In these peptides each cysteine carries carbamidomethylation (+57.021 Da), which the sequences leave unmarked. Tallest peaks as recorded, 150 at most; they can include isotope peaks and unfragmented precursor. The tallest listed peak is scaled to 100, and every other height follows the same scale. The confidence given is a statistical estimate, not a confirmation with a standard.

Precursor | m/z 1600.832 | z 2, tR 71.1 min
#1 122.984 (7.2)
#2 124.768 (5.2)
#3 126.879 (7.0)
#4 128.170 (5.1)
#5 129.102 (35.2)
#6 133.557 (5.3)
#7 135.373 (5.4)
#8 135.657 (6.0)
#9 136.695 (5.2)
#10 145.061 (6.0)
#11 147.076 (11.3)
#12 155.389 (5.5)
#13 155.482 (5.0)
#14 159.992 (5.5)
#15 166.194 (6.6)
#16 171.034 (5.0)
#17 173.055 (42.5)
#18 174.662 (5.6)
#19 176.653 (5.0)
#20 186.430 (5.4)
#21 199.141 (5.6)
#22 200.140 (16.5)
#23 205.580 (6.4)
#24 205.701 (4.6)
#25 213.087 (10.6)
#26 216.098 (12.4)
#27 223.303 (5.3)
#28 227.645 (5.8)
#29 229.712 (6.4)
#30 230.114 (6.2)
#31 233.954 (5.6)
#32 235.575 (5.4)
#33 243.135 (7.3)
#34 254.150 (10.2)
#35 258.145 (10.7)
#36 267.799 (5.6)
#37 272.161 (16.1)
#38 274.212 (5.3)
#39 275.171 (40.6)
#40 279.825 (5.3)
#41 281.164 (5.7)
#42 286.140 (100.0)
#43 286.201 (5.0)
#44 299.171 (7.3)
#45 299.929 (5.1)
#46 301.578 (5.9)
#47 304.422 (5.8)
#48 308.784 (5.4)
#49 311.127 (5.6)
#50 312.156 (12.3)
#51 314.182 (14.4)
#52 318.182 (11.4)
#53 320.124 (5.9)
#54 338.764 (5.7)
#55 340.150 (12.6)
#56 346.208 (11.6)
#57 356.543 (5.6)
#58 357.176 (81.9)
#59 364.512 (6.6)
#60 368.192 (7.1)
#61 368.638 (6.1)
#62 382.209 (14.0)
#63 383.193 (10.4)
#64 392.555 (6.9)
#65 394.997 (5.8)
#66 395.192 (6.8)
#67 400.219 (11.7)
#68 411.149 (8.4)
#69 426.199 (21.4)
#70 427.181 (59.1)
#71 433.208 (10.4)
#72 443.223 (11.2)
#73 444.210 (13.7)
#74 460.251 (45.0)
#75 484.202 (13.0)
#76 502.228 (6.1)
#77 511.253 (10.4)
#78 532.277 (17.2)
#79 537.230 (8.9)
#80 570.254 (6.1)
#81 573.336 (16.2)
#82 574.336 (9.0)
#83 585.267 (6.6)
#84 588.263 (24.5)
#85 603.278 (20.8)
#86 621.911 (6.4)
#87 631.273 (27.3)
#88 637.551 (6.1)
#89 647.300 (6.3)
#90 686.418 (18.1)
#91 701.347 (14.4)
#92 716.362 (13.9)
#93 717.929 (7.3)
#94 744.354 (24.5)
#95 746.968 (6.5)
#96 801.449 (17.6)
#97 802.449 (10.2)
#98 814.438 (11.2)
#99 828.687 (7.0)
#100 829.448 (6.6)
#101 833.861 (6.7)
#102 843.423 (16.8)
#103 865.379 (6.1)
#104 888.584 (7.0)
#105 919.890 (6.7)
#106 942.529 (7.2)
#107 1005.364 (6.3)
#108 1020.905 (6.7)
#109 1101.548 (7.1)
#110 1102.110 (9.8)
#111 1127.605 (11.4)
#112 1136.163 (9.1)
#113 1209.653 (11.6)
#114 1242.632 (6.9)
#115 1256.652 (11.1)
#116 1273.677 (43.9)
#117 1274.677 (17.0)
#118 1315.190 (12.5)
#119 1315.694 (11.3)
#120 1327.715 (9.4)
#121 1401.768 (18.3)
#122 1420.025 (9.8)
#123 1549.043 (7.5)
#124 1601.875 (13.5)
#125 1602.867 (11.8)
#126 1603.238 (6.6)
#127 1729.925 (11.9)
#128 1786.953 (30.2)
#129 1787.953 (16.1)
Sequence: [Carbamyl]-ELASQPDVDGFLVGGASLKPEFVDIINAKQ
ID confidence: 99%
Could also be: none
Calculated mass: 3199.6401 Da; Matched intensity: 57%; Protein match: Triosephosphate isomerase (TPI1, P60174); Protein positions: 220-249; Species: Homo sapiens; Observed mass: 3199.649 Da
What each peak is: 286.140 b2, 357.176 b3, 427.181 internal PDVD, 460.251 y4, 1273.677 y11, 173.055 b1, 275.171 y2, 1786.953 y17, 631.273 internal PDVDGF, 588.263 internal PEFVD, 426.199 b4-H2O, 1401.768 y12, 686.418 y6, 801.449 y7, 1274.677 y11 isotope, 200.140 internal AK, 573.336 y5, 1787.953 y17 isotope, 272.161 internal LAS, 314.182 internal NAK, 701.347 internal PEFVDI, 444.210 b4, 484.202 internal PDVDG, 1315.190 y25++, 216.098 internal SQ, 312.156 internal PDV, 400.219 internal LASQ, 346.208 y3, 318.182 internal GFL, 1315.694 y25++ isotope, 147.076 y1, 443.223 y4-NH3, 1256.652 y11-NH3, 258.145 a2, 213.087 internal PD, 433.208 internal DGFL, 802.449 y7 isotope, 254.150 internal LAS-H2O, 1102.110 y21++, 574.336 y5 isotope, 299.171 internal INA, 145.061 a1, 320.124 internal DGF

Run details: The sample material stems from Homo sapiens. The sample: clinical group: histologically normal; time: fetal; material: testis; extract: basic reversed-phase peptide fractionation; method: basic reversed-phase fractionation, LTQ Orbitrap Elite; fraction: 23. Fragmentation used: HCD.